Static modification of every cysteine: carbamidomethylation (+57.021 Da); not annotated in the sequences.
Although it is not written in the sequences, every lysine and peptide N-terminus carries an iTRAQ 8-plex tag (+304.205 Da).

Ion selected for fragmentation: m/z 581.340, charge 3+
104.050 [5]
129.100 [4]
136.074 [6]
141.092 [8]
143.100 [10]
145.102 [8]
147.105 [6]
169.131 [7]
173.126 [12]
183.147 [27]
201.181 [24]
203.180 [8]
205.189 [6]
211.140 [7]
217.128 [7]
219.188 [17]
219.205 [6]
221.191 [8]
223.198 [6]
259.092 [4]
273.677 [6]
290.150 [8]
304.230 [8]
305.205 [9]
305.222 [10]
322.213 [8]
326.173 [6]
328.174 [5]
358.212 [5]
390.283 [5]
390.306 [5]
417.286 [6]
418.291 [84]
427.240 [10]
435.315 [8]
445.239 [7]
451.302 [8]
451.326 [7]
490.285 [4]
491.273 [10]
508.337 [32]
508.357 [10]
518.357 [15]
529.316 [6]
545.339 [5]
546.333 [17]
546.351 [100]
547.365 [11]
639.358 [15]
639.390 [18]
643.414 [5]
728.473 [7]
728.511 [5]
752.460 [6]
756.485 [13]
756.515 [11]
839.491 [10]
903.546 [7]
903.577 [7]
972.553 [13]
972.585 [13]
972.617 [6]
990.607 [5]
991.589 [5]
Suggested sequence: LQPLFSLMGK
Estimated confidence: high, 99%
Modified residues: only the fixed ones
Elemental formula: C67[13C]14H136N18[15N]2O19S
Explained intensity: 50%
Cleavages seen: 9 of 9
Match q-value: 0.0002
Species: Arachis hypogaea
Stretches of unproven order: none
Interpreted peaks: 451.33 y1, 508.34 y2, 639.39 y3, 752.46 y4, 839.49 y5, 418.29 b1, 546.35 b2, 643.41 b3, 756.49 b4, 903.55 b5, 990.61 b6, 529.32 b2-NH3, 972.59 b6-H2O, 390.31 a1, 518.36 a2, 183.15 internal PL-CO, 211.14 internal PL, 358.21 internal PLF, 445.24 internal PLFS, 104.05 imm. M

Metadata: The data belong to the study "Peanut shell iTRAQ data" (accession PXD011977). The sample was sourced from Arachis hypogaea. Sample details: run type: fraction series; material: shell; extract: high-pH reversed-phase peptide fraction; itraq channels: mixed treatment conditions. Proteins were subjected to digestion with trypsin. Instrument: TripleTOF 5600.